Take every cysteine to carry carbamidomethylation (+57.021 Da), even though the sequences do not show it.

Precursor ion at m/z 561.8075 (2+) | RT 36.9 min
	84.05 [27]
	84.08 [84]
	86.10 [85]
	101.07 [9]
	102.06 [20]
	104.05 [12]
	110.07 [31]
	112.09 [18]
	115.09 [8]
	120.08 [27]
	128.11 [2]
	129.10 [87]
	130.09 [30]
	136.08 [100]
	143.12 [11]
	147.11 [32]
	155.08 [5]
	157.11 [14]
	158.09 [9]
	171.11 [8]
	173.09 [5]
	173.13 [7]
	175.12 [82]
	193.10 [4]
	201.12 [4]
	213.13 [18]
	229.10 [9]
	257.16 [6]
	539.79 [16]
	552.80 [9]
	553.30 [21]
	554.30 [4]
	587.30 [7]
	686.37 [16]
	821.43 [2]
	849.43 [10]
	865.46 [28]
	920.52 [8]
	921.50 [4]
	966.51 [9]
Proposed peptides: {"RTPTMVYVR": "99%"}
Modifications: none | Chemical formula: C49H83N15O13S | Precursor error: -1.0 ppm | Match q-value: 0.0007 | Species: Arabidopsis thaliana
Ions assigned:
y1	175.12
y7	865.46
y8	966.51
b5	587.30
b6	686.37
b7	849.43
y1-H2O	157.11
y1-NH3	158.09
y2-NH3	257.16
a7	821.43
precursor-H2O++	552.80
precursor-NH3++	553.30
imm. M	104.05
imm. R-NH3	112.09
imm. Y	136.08

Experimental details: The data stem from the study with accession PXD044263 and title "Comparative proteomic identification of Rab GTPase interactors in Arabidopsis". The sample was taken from Arabidopsis thaliana. Experimental condition: strain: Col-0; material: roots; treatment: naphthyl acetic acid; dose: 5 µM; time: 3 days after treatment (17 days growth); medium: 0.3x Murashige and Skoog, 1% sucrose, liquid; extract: anti-GFP co-immunoprecipitation of crosslinked microsomes. Proteolysis: trypsin. Note that the instrument was Q Exactive.